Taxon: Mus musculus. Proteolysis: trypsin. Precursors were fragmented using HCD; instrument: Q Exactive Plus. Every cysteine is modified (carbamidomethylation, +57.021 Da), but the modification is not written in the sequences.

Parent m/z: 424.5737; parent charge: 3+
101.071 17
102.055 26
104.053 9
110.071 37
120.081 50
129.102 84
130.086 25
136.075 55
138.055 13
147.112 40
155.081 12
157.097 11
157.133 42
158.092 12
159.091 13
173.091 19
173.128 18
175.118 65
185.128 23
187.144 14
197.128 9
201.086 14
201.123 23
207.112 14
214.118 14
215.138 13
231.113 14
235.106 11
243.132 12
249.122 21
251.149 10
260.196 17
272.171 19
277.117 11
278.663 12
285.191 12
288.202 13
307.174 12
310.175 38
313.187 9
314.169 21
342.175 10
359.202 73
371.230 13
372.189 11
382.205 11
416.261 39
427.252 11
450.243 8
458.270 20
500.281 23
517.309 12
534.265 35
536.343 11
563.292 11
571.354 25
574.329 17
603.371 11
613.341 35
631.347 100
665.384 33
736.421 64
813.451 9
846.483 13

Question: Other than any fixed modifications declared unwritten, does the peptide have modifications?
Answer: No, there is none to report.

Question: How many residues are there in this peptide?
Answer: The peptide is 14 residues long.

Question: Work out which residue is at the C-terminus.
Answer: Arginine [R].

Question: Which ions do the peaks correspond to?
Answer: 101.071 Q immonium, 129.102 a2, 157.097 b2, 158.092 y1-17, 175.118 y1, 214.118 b3, 278.663 y6-18^2+, 285.191 a4, 288.202 y2, 307.174 y7-18^2+, 313.187 b4, 342.175 internal GGVQ, 372.189 internal GVQS, 416.261 y4, 500.281 y5-17, 517.309 y5, 574.329 y6, 613.341 y7-18, 631.347 y7, 813.451 y9-18

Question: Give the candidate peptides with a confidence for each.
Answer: VGGVQSLGGTGALR
Conf.: almost certain, 99%
Other candidates: none
Probable second peptide in the scan: IAELIYK (2+, m/z 425.26): 147.112 y1, 185.128 b2, 310.175 y2, 314.169 b3, 427.252 b4, 536.343 y4, 665.384 y5, 736.421 y6